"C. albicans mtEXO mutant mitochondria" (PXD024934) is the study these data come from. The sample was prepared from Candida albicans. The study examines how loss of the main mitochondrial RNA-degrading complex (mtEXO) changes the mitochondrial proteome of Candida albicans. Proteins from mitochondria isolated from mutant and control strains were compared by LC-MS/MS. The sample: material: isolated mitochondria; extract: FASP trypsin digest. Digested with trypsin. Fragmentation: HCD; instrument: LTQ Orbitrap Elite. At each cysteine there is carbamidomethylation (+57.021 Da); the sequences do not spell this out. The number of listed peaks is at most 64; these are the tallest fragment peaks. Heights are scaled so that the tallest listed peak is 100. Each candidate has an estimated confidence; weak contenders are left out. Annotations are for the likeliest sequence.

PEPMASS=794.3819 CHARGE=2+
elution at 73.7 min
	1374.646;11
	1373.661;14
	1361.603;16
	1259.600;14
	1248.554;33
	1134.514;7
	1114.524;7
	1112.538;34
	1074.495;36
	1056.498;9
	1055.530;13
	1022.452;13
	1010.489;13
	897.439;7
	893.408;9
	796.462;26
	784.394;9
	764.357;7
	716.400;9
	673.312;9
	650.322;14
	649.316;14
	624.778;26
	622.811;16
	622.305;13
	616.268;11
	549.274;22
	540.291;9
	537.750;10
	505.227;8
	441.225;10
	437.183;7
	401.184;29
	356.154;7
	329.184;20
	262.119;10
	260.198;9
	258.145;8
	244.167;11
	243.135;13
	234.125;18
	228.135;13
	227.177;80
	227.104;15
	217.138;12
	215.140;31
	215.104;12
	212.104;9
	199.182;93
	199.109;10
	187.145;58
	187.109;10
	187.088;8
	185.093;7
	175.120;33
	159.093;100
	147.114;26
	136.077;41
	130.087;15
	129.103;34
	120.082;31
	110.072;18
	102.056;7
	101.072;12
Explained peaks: {"159.093": "W immonium", "1074.495": "y11", "129.103": "y1-H2O", "401.184": "b3", "147.114": "y1", "130.087": "y1-NH3", "1373.661": "y13", "1010.489": "y11-CH4SO", "215.104": "b2", "537.750": "y11++", "187.109": "a2", "102.056": "E immonium"}
Putative peptide: DVWIPAGNTGM[Oxidation]EPGK
Match confidence: 85%
Lower-ranked matches: none close
Modified residues: oxidation on M11 | Elemental formula: C69H106N18O23S | Error: +5.9 ppm | Explained intensity: 24% | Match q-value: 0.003 | Organism: Candida albicans | Neutral mass: 1586.749 Da | Order not shown by the fragments: D1-V2, P5-G14
Further peaks fit a co-eluting peptide: TINFGGTEEVVHER/2 at m/z 794.39, with y1 175.120, b2 215.140, b3 329.184, y3 441.225, y4 540.291, y10 1112.538